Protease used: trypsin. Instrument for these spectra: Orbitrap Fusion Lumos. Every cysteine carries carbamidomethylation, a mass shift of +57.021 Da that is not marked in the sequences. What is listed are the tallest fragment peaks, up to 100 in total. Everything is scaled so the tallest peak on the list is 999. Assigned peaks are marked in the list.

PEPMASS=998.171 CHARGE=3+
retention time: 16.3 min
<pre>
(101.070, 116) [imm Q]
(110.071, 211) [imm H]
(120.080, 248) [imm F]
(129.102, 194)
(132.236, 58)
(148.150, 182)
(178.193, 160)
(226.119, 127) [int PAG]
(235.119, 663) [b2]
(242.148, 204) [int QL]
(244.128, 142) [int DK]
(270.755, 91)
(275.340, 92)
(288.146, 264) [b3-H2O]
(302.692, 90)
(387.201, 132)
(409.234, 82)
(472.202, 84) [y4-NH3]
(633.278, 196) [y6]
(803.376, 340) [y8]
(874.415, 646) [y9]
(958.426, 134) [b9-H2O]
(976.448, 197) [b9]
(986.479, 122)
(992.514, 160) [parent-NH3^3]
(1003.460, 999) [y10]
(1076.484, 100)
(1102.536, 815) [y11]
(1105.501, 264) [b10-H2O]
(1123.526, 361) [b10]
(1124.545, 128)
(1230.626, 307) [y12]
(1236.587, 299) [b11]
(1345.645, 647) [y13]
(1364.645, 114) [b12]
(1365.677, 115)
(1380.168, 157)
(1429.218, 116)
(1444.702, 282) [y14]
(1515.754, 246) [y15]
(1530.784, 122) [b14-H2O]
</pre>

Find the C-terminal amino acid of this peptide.
Arginine, R.

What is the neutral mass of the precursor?
2991.491 Da, found by subtracting 1.00728 from the m/z and multiplying the difference by 3.

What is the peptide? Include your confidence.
{"HPAGQQLDEFLQLAVDKVEAGLGSGPCR": "99%"}

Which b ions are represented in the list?
b2, b9, b10, b11 and b12.

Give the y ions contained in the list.
y6, y8, y9, y10, y11, y12, y13, y14 and y15.